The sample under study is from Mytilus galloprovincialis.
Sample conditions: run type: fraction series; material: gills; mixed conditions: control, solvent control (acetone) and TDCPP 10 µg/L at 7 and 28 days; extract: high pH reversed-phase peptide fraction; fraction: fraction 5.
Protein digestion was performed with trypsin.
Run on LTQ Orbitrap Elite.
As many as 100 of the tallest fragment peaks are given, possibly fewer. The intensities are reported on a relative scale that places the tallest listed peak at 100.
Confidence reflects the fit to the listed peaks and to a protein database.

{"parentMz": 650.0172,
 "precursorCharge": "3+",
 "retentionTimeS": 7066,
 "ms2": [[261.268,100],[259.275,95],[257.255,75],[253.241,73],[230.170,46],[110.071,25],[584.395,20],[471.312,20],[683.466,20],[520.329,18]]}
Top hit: (+229.16)-GALIVFEGC(+57.02)DHSGK(+229.16) - 90%
PTMs: a TMT 6/10/11-plex tag on the N-terminus, carbamidomethylation on C9 and a TMT 6/10/11-plex tag on K14
Bonds covered: 4 of 13
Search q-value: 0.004
From protein: Thymidylate kinase (MGAL_10B018140, A0A8B6CD15)
Species: Mytilus galloprovincialis
Measured neutral mass: 1947.030 Da
Peaks accounted for: 110.071 is imm H, 230.170 is tag ion, 471.312 is b3, 520.329 is y3, 584.395 is b4, 683.466 is b5